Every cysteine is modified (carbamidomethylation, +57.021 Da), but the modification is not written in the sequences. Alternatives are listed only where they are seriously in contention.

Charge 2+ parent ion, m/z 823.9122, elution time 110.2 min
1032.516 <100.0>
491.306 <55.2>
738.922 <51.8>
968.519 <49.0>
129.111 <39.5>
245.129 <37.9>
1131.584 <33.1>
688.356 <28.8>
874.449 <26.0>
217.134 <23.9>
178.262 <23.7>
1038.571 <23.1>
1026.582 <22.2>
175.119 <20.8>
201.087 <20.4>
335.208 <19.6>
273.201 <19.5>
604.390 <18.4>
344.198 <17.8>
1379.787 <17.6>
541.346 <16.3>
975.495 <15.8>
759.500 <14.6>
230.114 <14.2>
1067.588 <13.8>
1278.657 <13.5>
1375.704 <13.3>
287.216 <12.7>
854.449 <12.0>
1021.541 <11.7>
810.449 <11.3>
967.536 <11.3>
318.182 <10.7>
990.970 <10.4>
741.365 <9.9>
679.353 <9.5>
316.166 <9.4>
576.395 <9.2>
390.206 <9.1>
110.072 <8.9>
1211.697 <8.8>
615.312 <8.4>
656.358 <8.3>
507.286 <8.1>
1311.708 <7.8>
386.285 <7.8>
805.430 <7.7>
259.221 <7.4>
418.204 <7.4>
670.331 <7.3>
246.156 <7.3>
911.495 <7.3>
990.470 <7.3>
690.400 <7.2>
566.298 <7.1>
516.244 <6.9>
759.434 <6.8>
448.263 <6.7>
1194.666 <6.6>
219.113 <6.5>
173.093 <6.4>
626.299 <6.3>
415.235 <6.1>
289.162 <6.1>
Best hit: AEAPFVGTGM[Oxidation]EPVVAR (99%)
Modified residues: oxidation on M10
Calculated mass: 1645.8134 Da
Precursor error: -2.2 ppm
Matched intensity: 44%
Order taken from the database: A1-E2, G9-E11, P12-V14
Explained peaks:
y10 1032.516
y10-64 968.519
y11 1131.584
y13^2 688.356
y8 874.449
y1 175.119
b2 201.087
internal PFV 344.198
y5 541.346
y9 975.495
y11-64 1067.588
y12 1278.657
y13 1375.704
y8-64 810.449
y13-18^2 679.353
internal APF 316.166
b6 615.312
y13-64^2 656.358
y13-64 1311.708
y2 246.156
y9-64 911.495
y11^2 566.298
b5 516.244
a2 173.093
internal APFV 415.235

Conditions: Organism of origin: Rhizobium etli CFN 42. Digestion was done with trypsin. How were the spectra acquired? On LTQ, using HCD.